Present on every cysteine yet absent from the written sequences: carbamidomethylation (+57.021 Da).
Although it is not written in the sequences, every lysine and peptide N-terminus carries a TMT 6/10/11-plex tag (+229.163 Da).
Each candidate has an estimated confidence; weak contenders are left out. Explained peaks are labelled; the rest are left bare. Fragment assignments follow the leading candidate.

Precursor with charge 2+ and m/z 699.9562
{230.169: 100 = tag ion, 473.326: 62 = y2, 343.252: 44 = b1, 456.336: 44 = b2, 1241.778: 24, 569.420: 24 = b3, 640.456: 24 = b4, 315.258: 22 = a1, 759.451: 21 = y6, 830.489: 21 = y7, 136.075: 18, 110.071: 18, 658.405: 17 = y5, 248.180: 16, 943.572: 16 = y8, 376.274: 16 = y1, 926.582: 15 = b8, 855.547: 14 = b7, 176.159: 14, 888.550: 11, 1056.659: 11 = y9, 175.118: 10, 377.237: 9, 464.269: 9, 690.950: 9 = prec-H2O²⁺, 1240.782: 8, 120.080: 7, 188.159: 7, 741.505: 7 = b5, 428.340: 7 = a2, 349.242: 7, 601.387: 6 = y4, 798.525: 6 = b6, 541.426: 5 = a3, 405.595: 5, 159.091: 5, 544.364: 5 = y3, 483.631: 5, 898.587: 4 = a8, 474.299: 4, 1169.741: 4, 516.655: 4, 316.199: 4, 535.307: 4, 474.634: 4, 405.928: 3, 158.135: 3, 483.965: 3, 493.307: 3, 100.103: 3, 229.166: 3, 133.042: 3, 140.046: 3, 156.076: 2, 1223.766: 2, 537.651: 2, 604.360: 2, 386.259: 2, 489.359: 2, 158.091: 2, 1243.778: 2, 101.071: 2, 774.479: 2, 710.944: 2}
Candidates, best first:
#1 LLLATGGAPK (confidence 99%)
Mods: only the fixed ones | Error: -2.4 ppm | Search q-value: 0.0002 | Residues whose order the peaks leave open: none

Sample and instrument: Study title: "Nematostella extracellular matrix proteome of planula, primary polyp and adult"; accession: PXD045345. The sample was obtained from Nematostella vectensis. Sample details: material: decellularized mesoglea (extracellular matrix). Digestion protease: trypsin. Run on Q Exactive.